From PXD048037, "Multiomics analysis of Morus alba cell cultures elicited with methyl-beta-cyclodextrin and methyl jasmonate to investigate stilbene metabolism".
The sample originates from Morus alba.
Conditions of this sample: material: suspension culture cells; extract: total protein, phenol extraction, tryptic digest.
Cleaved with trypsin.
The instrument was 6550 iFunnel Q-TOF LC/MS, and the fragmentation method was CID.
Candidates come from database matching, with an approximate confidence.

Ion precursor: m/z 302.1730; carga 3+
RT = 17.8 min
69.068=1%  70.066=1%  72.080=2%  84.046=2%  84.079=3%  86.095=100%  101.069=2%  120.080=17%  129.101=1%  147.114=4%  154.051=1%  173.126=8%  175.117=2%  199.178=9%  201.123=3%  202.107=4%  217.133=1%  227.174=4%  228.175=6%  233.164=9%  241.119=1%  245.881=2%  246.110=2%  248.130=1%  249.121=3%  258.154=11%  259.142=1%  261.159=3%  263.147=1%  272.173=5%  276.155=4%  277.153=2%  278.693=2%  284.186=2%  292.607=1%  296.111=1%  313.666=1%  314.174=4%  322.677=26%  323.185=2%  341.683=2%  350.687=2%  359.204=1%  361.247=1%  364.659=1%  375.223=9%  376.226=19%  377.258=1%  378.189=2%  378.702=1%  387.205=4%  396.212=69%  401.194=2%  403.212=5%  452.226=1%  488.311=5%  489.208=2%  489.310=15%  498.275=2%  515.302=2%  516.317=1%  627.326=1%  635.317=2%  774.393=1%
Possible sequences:
1. LFESRPR (confidence 95%)
Modified residues: none
Chemical formula: C40H65N13O11
Precursor mass error: +5.0 ppm
Matched intensity: 62%
Bond coverage: 5 of 6
Source protein: glutathione transferase (L484_009075, W9QWQ9)
Protein positions: 186-192
Order not fixed by the main ion series: S4-R5
Fragment annotation: 175.117 y1 | 272.173 y2 | 515.302 y4 | 258.154 y4^2 | 322.677 y5^2 | 396.212 y6^2 | 261.159 b2 | 498.275 y4-17 | 627.326 y5-17 | 313.666 y5-18^2 | 774.393 y6-17 | 387.205 y6-18^2 | 233.164 a2 | 70.066 P immonium | 86.095 L/I immonium | 120.080 F immonium